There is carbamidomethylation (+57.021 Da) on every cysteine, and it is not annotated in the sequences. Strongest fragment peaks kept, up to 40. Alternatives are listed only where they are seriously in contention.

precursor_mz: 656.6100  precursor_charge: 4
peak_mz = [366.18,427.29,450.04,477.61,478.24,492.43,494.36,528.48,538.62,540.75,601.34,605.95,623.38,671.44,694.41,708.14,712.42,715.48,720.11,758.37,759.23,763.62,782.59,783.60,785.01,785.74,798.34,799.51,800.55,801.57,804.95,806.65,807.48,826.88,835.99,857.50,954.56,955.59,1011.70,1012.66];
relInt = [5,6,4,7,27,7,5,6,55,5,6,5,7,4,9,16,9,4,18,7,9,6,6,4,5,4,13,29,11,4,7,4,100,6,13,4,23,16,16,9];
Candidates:
#1 VIKKSLNDLPTIDMTPYAEKPIH 99%
Calculated mass: 2622.4091 Da | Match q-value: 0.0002 | From protein: Ornithine aminotransferase car2 (car2, Q9P7L5) | Residues the ladder does not order: V1-D8, I12-M14, P21-H23
Ions assigned:
- y3, 366.18
- y4, 494.36
- y5, 623.38
- y6, 694.41
- y7, 857.50
- y8, 954.56
- y8²⁺, 478.24
- y12²⁺, 708.14
- y13²⁺, 758.37
- y14³⁺, 538.62
- b8²⁺, 450.04
- b9, 1011.70
- b14²⁺, 785.01
- y8 M+1, 955.59
- b9 M+1, 1012.66

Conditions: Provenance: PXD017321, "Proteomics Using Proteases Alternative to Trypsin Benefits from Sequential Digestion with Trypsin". The sample was sourced from Schizosaccharomyces pombe OY26. Conditions of this sample: strain: oy26; material: whole cell lysate; extract: in-gel digest with GluC. The peptides come from proteins digested with Glu-C. Mass spectrometer LTQ Orbitrap Elite, fragmentation CID. Fragment masses are of low resolution, good to about 0.5 m/z.